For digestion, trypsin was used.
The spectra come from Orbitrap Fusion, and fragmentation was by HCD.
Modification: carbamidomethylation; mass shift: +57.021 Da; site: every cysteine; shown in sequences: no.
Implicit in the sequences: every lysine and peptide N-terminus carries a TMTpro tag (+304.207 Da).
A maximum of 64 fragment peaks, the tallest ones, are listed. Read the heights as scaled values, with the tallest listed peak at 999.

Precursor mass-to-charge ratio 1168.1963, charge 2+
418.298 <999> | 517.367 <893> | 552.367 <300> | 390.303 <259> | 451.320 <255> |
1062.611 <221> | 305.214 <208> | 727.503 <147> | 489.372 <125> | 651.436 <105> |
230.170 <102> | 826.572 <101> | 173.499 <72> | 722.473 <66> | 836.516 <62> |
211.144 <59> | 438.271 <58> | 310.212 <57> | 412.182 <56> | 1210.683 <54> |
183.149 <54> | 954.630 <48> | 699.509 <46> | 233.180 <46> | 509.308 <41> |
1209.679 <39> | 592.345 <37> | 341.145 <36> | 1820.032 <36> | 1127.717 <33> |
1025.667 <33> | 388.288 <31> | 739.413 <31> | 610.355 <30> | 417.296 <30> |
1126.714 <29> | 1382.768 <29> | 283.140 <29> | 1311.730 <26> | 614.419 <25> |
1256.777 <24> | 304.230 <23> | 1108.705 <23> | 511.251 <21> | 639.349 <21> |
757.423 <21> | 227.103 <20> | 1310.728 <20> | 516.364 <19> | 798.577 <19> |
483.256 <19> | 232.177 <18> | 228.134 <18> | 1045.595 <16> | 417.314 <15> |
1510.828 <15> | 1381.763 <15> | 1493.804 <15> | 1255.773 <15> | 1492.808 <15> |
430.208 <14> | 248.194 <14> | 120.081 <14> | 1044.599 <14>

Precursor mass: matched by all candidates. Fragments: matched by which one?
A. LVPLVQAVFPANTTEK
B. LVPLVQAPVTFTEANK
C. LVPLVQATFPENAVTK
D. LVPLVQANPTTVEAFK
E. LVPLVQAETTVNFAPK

LVPLVQATFPENAVTK, choice C. Counting the matched b and y ions gives 10 for A, 10 for B, 17 for C, 10 for D and 11 for E.

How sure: very high
Interpreted peaks: Imm-F = 120.08 | internal PL-CO = 183.15 | internal PL = 211.14 | internal PE = 227.10 | internal VQ = 228.13 | intact tag = 305.21 | internal VPL = 310.21 | internal PEN = 341.15 | a1 = 390.30 | internal PENA = 412.18 | b1 = 418.30 | internal PLVQ = 438.27 | y1 = 451.32 | a2 = 489.37 | internal PLVQA = 509.31 | internal PENAV = 511.25 | b2 = 517.37 | y2 = 552.37 | internal PLVQAT = 610.36 | b3 = 614.42 | y3 = 651.44 | a4 = 699.51 | y4 = 722.47 | b4 = 727.50 | a5 = 798.58 | b5 = 826.57 | y5 = 836.52 | b6 = 954.63 | b7 = 1025.67 | y7-H2O = 1044.60 | y7-H2O+i = 1045.60 | y7 = 1062.61 | b8-H2O = 1108.71 | b8 = 1126.71 | b8+i = 1127.72 | y8 = 1209.68 | y8+i = 1210.68 | b9-H2O = 1255.77 | y9 = 1310.73 | y9+i = 1311.73 | y10 = 1381.76 | y11-NH3 = 1492.81 | y11-NH3+i = 1493.80